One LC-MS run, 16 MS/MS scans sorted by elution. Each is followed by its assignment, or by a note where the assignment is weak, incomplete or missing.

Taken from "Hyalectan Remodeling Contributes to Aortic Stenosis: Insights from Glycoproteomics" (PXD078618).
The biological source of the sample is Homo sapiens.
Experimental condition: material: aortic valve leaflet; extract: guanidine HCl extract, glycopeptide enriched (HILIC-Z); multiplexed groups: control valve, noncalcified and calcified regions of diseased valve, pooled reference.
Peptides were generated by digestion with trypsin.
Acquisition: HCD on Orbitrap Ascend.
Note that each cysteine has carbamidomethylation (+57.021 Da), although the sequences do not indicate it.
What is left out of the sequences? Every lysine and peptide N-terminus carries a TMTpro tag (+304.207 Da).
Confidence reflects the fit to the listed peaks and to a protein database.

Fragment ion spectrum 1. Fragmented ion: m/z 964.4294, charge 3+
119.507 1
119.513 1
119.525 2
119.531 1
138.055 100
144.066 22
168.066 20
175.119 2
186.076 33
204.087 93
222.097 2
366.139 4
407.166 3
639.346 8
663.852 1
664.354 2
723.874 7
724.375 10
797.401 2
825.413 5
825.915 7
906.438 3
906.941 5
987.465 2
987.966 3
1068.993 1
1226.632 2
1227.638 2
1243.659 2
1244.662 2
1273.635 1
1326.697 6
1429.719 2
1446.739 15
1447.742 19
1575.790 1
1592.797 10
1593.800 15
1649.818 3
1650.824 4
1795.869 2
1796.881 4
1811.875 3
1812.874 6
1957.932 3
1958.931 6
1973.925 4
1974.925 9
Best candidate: AN[Glycan:HexNAc5Hex3Fuc1]DTSYIR
Estimated probability: 90%
Assigned peaks: HexNAc fragment oxonium (138.06), HexNAc oxonium (204.09), HexNAc-H2O oxonium (186.08), HexNAc fragment oxonium (144.07), HexNAc-2H2O oxonium (168.07), Y1 isotope (1447.74), Y1+Fuc isotope (1593.80), Y1 (1446.74), Y1+Fuc (1592.80), Y1²⁺ isotope (724.38), y5 (639.35), Y1²⁺ (723.87), Y2²⁺ isotope (825.92), Y3 isotope (1812.87), Y3²⁺ isotope (906.94), Y2²⁺ (825.41), Y2 isotope (1650.82), Y2+Fuc isotope (1796.88), Y4 (1973.93), HexHexNAc oxonium (366.14), Y4²⁺ isotope (987.97), Y3 (1811.88), Y3²⁺ (906.44), Y2 (1649.82), Y2+Fuc (1795.87), Y0 isotope (1244.66), Y0 (1243.66), y1 (175.12), Y4²⁺ (987.47)

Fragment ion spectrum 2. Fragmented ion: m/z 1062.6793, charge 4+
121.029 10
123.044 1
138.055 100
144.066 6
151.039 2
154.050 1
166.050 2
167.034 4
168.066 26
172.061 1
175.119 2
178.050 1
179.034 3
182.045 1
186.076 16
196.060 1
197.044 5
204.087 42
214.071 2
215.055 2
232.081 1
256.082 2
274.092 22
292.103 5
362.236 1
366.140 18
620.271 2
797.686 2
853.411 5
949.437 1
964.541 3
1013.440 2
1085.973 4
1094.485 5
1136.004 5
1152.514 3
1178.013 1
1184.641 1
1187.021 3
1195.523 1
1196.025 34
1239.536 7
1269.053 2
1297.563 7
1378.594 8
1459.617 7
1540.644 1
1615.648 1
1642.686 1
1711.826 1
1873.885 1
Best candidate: GPN[Glycan:HexNAc4Hex5Fuc1NeuAc1]CSEPECPGNCHLR
Estimated probability: 90%
Assigned peaks: HexNAc fragment oxonium (138.06), HexNAc oxonium (204.09), Y1²⁺ (1196.03), HexNAc-2H2O oxonium (168.07), NeuAc-H2O oxonium (274.09), HexHexNAc oxonium (366.14), HexNAc-H2O oxonium (186.08), Y3²⁺ (1378.59), y10 (1239.54), Y4²⁺ (1459.62), Y2²⁺ (1297.56), HexNAc fragment oxonium (144.07), Y0²⁺ (1094.49), NeuAc oxonium (292.10), y7 (853.41), y1 (175.12), y8 (1013.44), Y1+Fuc²⁺ (1269.05), y10²⁺ (620.27), Y1³⁺ (797.69), Y5²⁺ (1540.64), b1 (362.24), b6 (949.44), y13 (1615.65)

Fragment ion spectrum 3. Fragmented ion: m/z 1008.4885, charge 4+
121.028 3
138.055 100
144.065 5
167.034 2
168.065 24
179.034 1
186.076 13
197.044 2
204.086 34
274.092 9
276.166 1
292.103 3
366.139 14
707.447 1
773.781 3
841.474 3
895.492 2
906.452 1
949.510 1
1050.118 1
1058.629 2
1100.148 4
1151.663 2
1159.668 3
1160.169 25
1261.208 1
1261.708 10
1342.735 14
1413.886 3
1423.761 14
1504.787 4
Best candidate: KKEDALN[Glycan:HexNAc4Hex5NeuAc1]ETR picked at isotope +1
Estimated probability: 90%
Assigned peaks: HexNAc fragment oxonium (138.06), HexNAc oxonium (204.09), Y1²⁺ (1160.17), HexNAc-2H2O oxonium (168.07), Y4²⁺ (1423.76), Y3²⁺ (1342.74), HexHexNAc oxonium (366.14), HexNAc-H2O oxonium (186.08), Y2²⁺ (1261.71), NeuAc-H2O oxonium (274.09), HexNAc fragment oxonium (144.07), Y5²⁺ (1504.79), b4 (1413.89), Y1³⁺ (773.78), Y2³⁺ (841.47), NeuAc oxonium (292.10), Y0²⁺ (1058.63), Y3³⁺ (895.49), y2 (276.17), Y4³⁺ (949.51), b4²⁺ (707.45)

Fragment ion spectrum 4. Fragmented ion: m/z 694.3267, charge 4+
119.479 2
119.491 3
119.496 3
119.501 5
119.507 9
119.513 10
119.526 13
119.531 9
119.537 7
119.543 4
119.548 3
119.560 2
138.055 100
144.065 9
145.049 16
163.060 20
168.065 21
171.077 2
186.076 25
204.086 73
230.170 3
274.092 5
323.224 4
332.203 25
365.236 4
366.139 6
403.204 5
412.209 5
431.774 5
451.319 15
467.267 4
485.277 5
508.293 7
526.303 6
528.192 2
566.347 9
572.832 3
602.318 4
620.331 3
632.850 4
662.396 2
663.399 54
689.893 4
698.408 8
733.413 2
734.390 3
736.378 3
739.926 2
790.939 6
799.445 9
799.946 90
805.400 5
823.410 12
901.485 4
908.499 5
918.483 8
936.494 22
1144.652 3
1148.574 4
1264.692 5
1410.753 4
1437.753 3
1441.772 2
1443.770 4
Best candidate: N[Glycan:HexNAc2Hex6]NSIPDK
Estimated probability: 90%
Assigned peaks: HexNAc fragment oxonium (138.06), Y1²⁺ (799.95), HexNAc oxonium (204.09), y3 (663.40), HexNAc-H2O oxonium (186.08), y3²⁺ (332.20), HexNAc-2H2O oxonium (168.07), y1 (451.32), HexNAc fragment oxonium (144.07), y2 (566.35), Y0²⁺ (698.41), HexHexNAc oxonium (366.14), Y2²⁺ (901.49), b3-H2O (602.32), b3 (620.33), Hex2HexNAc oxonium (528.19), b4 (733.41)

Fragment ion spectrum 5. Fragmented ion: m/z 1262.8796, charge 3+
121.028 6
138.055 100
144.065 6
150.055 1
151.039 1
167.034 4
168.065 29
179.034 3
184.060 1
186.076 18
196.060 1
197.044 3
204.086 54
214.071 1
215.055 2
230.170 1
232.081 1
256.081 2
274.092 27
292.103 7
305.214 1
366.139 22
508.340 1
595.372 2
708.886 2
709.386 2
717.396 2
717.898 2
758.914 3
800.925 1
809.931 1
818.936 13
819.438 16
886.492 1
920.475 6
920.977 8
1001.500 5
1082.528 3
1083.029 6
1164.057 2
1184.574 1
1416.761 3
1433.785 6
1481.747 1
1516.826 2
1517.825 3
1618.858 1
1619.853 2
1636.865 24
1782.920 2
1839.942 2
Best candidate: EN[Glycan:HexNAc4Hex5Fuc1NeuAc2]GSFSGK picked at isotope +2
Estimated probability: 90%
Assigned peaks: HexNAc fragment oxonium (138.06), HexNAc oxonium (204.09), HexNAc-2H2O oxonium (168.07), NeuAc-H2O oxonium (274.09), Y1 (1636.87), HexHexNAc oxonium (366.14), HexNAc-H2O oxonium (186.08), Y1²⁺ isotope (819.44), Y1²⁺ (818.94), Y2²⁺ isotope (920.98), NeuAc oxonium (292.10), HexNAc fragment oxonium (144.07), Y0 (1433.79), Y2²⁺ (920.48), Y4²⁺ isotope (1083.03), Y3²⁺ (1001.50), Y4²⁺ (1082.53), Y0²⁺ isotope (717.90), Y1+Fuc (1782.92), Y2 (1839.94), y3 (595.37), Y0²⁺ (717.40), y2 (508.34), cleaved tag (305.21), y6 (886.49)

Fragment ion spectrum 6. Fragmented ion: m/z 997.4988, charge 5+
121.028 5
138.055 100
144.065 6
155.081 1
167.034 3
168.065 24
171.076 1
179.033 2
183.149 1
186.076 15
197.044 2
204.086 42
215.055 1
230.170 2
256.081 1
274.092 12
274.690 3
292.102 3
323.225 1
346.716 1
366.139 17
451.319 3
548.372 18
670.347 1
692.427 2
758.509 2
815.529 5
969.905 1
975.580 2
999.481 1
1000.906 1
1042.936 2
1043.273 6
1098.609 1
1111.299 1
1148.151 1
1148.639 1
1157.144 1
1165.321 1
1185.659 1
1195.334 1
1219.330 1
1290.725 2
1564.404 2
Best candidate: no reliable match

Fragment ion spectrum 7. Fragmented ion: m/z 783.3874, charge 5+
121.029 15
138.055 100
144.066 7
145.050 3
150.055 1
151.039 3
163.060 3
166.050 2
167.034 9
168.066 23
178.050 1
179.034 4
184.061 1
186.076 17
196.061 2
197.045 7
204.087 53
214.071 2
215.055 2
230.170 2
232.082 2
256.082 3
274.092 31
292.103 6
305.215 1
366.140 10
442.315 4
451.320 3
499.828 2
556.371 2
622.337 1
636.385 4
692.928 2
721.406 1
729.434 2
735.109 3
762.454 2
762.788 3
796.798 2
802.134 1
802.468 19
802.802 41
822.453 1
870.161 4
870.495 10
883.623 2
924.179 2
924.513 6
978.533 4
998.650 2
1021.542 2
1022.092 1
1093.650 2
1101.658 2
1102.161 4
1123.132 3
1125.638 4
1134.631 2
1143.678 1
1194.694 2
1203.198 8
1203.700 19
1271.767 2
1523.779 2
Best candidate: N[Glycan:HexNAc3Hex5NeuAc1]VTAQICIDKK
Estimated probability: 90%
Assigned peaks: HexNAc fragment oxonium (138.06), HexNAc oxonium (204.09), Y1³⁺ isotope (802.80), NeuAc-H2O oxonium (274.09), HexNAc-2H2O oxonium (168.07), Y1²⁺ isotope (1203.70), Y1³⁺ (802.47), HexNAc-H2O oxonium (186.08), HexHexNAc oxonium (366.14), Y2³⁺ isotope (870.50), Y1²⁺ (1203.20), HexNAc fragment oxonium (144.07), NeuAc oxonium (292.10), Y3³⁺ isotope (924.51), Y2³⁺ (870.16), Y0²⁺ isotope (1102.16), y2²⁺ (442.32), y5²⁺ (636.39), y1 (451.32), y2 (883.62), Y3³⁺ (924.18), Y0²⁺ (1101.66), y3²⁺ (499.83), y5 (1271.77), y4²⁺ (556.37), y3 (998.65), y6²⁺ (692.93), cleaved tag (305.22)

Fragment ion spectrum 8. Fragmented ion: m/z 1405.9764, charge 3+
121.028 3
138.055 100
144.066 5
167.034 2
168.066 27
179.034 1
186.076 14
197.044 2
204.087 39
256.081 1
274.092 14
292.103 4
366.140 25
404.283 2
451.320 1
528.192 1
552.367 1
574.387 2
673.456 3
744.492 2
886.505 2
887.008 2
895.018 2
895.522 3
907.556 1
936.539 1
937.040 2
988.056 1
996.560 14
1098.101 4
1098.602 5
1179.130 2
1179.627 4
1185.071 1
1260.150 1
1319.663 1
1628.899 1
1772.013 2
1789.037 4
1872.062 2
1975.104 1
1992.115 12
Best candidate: VGLVAYSNETK, glycosylated (about 2426 Da of glycan, composition uncertain), taking the precursor as the M+1 isotope peak
Estimated probability: 90%
Assigned peaks: HexNAc fragment oxonium (138.06), HexNAc oxonium (204.09), HexNAc-2H2O oxonium (168.07), HexHexNAc oxonium (366.14), HexNAc-H2O oxonium (186.08), Y1²⁺ (996.56), Y1 (1992.12), Y2²⁺ isotope (1098.60), HexNAc fragment oxonium (144.07), Y0 (1789.04), Y3²⁺ isotope (1179.63), Y2²⁺ (1098.10), Y0²⁺ isotope (895.52), b4 (673.46), b1 (404.28), b5 (744.49), Y3²⁺ (1179.13), b3 (574.39), Y0²⁺ (895.02), b6 (907.56), y1 (451.32), y2 (552.37), Y4²⁺ (1260.15), Hex2HexNAc oxonium (528.19)

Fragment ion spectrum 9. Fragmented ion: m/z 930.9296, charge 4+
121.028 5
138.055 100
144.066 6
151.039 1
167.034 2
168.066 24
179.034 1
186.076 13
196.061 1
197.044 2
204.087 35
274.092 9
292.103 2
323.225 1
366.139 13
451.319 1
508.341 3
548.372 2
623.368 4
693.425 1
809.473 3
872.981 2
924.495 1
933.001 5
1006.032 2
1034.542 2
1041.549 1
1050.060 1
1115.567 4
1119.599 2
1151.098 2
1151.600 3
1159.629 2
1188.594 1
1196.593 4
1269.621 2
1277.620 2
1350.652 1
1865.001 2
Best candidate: unidentified

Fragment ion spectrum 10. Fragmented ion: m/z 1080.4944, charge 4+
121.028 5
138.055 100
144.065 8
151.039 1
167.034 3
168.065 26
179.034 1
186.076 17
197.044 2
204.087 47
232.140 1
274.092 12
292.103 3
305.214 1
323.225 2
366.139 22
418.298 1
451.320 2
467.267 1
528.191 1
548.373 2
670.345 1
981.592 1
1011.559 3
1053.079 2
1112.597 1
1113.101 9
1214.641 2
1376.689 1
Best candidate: ITYSIVQTNCSK, glycosylated (about 2296 Da of glycan, composition uncertain), taking the precursor as the M+1 isotope peak
Estimated probability: 90%
Assigned peaks: HexNAc fragment oxonium (138.06), HexNAc oxonium (204.09), HexNAc-2H2O oxonium (168.07), HexHexNAc oxonium (366.14), HexNAc-H2O oxonium (186.08), Y1²⁺ (1113.10), HexNAc fragment oxonium (144.07), Y0²⁺ (1011.56), y1 (451.32), Y2²⁺ (1214.64), b1 (418.30), cleaved tag (305.21), Hex2HexNAc oxonium (528.19), b6 (981.59), Y4²⁺ (1376.69)

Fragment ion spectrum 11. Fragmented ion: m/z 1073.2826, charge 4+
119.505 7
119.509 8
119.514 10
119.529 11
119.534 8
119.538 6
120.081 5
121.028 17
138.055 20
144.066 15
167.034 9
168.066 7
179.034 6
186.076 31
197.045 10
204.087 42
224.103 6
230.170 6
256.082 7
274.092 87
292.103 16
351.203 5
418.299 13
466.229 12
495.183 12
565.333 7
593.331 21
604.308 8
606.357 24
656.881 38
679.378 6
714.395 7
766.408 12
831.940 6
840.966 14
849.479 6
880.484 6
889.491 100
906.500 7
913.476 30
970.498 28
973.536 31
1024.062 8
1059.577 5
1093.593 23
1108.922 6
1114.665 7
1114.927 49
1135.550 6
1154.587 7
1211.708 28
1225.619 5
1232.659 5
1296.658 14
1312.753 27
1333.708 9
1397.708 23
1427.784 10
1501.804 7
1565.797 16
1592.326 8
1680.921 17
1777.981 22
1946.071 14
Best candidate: IM[Oxidation]NSFGPSAATPAPPGVDTPPPSRPEK and O-linked sugar of composition HexNAc1Hex1NeuAc2 (+947.323 Da), position not fixed by the fragments
Estimated probability: 90%
Assigned peaks: y14²⁺ (889.49), NeuAc-H2O oxonium (274.09), Y0³⁺ (1114.93), HexNAc oxonium (204.09), y9²⁺ (656.88), y16²⁺ (973.54), HexNAc-H2O oxonium (186.08), b5 (913.48), b6 (970.50), y8 (1211.71), y9 (1312.75), y8²⁺ (606.36), b11 (1397.71), y14 (1777.98), y14³⁺ (593.33), HexNAc fragment oxonium (138.06), y13 (1680.92), NeuAc oxonium (292.10), b13 (1565.80), HexNAc fragment oxonium (144.07), y13²⁺ (840.97), y16 (1946.07), b10 (1296.66), b1 (418.30), b4 (766.41), int. PPGVD (466.23), y10 (1427.78), b11-CH4SO (1333.71), y17²⁺ (1024.06), y7 (1114.67), b2 (565.33), b13-CH4SO (1501.80), b8 (1154.59), y10²⁺ (714.40), b6-CH4SO (906.50), HexNAc-2H2O oxonium (168.07), b5-CH4SO (849.48), y14-H2O²⁺ (880.48), b3 (679.38), b10-CH4SO (1232.66), Imm-F (120.08), b9 (1225.62), y18²⁺ (1059.58), int. PPGV (351.20)

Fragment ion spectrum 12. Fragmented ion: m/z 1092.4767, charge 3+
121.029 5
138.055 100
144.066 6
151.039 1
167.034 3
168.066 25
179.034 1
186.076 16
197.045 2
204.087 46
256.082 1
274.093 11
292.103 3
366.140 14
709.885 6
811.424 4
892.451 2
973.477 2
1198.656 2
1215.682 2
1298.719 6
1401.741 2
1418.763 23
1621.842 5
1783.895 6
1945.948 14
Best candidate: not identified

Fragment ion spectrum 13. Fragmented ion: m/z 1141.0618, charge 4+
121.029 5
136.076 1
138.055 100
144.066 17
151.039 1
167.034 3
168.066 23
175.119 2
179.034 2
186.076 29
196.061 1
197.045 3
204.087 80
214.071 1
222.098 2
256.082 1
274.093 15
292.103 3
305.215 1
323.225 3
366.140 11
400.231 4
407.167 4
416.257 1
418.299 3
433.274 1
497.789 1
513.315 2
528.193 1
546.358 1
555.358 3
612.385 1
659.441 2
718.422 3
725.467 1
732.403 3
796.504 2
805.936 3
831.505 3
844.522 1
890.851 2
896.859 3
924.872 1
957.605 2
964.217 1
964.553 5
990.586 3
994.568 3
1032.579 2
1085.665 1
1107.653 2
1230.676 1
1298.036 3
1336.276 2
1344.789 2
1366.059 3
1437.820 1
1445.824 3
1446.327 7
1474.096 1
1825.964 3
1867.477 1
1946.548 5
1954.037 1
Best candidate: no peptide assigned

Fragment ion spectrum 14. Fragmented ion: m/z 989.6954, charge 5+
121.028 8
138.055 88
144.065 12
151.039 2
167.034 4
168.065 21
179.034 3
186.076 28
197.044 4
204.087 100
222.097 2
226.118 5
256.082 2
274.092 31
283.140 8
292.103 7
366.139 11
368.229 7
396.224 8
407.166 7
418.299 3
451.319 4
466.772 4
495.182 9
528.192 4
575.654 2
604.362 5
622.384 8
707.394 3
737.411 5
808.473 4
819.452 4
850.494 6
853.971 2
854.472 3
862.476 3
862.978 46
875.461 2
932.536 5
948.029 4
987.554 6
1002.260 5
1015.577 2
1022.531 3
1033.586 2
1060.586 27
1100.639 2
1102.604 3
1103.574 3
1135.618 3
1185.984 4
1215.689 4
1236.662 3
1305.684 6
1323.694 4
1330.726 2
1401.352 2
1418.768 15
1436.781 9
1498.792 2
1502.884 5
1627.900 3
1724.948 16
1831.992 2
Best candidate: unassigned

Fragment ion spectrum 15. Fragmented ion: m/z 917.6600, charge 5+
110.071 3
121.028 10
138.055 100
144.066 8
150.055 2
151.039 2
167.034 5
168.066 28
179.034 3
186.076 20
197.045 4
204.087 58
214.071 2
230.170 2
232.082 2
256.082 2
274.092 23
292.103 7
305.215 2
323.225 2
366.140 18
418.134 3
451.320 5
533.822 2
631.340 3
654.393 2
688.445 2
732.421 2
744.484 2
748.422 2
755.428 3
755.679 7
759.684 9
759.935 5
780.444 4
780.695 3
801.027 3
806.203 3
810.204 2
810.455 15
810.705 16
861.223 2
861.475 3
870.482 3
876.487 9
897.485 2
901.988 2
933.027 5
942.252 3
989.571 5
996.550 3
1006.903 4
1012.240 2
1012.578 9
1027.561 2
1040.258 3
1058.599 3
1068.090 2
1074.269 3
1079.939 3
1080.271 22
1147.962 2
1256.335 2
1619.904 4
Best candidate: VDKDLQSLEDILHQVEN[Glycan:HexNAc3Hex4NeuAc1]K
Estimated probability: 90%
Assigned peaks: HexNAc fragment oxonium (138.06), HexNAc oxonium (204.09), HexNAc-2H2O oxonium (168.07), NeuAc-H2O oxonium (274.09), Y1³⁺ (1080.27), HexNAc-H2O oxonium (186.08), HexHexNAc oxonium (366.14), b9-NH3²⁺ (810.46), Y0³⁺ (1012.58), Y0⁴⁺ (759.68), b10²⁺ (876.49), HexNAc fragment oxonium (144.07), NeuAc oxonium (292.10), b12²⁺ (989.57), y1 (451.32), Y0⁴⁺ isotope (759.94), b11²⁺ (933.03), b9-NH3 (1619.90), Imm-H (110.07), Y4⁴⁺ (942.25), y6 (1058.60), Y2⁴⁺ isotope (861.48), b4²⁺ (533.82), b14³⁺ (748.42), Y2³⁺ (1147.96), Y2⁴⁺ (861.22), b6²⁺ (654.39), cleaved tag (305.22)

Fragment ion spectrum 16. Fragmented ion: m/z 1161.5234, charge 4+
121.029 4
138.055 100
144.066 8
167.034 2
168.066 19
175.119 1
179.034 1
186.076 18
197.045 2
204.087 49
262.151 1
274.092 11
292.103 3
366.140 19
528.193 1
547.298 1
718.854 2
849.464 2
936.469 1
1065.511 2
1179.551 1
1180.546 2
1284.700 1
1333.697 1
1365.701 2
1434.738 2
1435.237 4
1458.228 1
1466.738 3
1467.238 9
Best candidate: no confident match